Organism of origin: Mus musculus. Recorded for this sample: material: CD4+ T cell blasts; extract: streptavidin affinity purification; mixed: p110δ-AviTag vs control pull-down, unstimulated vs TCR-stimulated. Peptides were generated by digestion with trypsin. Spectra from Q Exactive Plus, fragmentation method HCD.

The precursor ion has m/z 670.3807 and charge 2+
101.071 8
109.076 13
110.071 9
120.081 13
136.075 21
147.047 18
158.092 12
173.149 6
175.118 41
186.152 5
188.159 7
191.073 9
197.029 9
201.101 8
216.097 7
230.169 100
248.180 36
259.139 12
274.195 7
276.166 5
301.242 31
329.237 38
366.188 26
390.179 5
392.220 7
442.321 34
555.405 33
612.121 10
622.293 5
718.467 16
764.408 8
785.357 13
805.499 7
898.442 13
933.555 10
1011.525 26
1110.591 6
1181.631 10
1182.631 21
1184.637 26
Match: [TMT6plex]-VLIYSQMTR - very high, 99%
Monoisotopic mass: 1338.7532 Da; Bonds covered: 8 of 8; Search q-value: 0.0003; Source protein: Chromatin-remodeling ATPase INO80 (Ino80, Q6ZPV2); Residues: 1123-1131; Taxon: Mus musculus; Order not fixed by the main ion series: none
Annotation:
| m/z | ion |
|---|---|
| 175.118 | y1 |
| 276.166 | y2 |
| 622.293 | y5 |
| 785.357 | y6 |
| 898.442 | y7 |
| 1011.525 | y8 |
| 329.237 | b1 |
| 442.321 | b2 |
| 555.405 | b3 |
| 718.467 | b4 |
| 805.499 | b5 |
| 933.555 | b6 |
| 158.092 | y1-NH3 |
| 259.139 | y2-NH3 |
| 390.179 | y3-NH3 |
| 301.242 | a1 |
| 216.097 | internal SQ |
| 101.071 | immonium Q |
| 136.075 | immonium Y |
| 230.169 | intact tag |